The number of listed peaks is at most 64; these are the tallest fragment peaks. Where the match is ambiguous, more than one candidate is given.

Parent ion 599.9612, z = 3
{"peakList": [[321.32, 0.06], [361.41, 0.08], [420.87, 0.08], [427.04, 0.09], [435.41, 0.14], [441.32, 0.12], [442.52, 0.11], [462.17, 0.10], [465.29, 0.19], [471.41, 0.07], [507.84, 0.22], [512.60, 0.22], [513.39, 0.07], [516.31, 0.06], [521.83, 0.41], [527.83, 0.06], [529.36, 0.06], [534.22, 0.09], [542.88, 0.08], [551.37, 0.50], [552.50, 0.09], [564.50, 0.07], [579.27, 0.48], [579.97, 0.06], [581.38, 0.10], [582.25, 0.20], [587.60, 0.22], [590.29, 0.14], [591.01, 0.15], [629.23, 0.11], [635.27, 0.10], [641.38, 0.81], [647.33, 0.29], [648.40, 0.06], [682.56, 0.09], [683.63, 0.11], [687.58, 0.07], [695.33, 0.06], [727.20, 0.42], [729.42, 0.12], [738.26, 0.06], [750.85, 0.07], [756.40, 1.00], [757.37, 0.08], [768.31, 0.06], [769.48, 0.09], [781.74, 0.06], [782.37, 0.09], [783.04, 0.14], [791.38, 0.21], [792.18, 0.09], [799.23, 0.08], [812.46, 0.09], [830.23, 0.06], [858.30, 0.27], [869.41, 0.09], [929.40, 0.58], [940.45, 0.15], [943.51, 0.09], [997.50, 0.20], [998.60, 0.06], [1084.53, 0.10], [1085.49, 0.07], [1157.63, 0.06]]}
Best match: VTYHDIEAIDPAYYK
Chance of being right: 90%
Precursor error: -0.2 ppm | Backbone bonds with an ion: 5 of 14 | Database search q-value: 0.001 | Observed mass: 1796.862 Da | Order taken from the database: V1-I6, P11-K15
Fragment ions: 321.32 = y5^2, 420.87 = b7-H2O^2, 435.41 = y7^2, 465.29 = b8^2, 521.83 = b9^2, 579.27 = b10^2, 641.38 = y5, 729.42 = b6, 738.26 = y6-H2O, 756.40 = y6, 757.37 = y6+i, 858.30 = b7, 869.41 = y7, 929.40 = b8, 940.45 = y8, 1157.63 = b10

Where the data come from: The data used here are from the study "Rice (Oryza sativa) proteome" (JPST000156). The biological material was derived from Oryza sativa. Conditions of this sample: material: undifferentiated cultured cells; extract: tryptic digest. The sample was digested using trypsin. Data were collected on LTQ Orbitrap. Fragment tolerance: 0.5 m/z.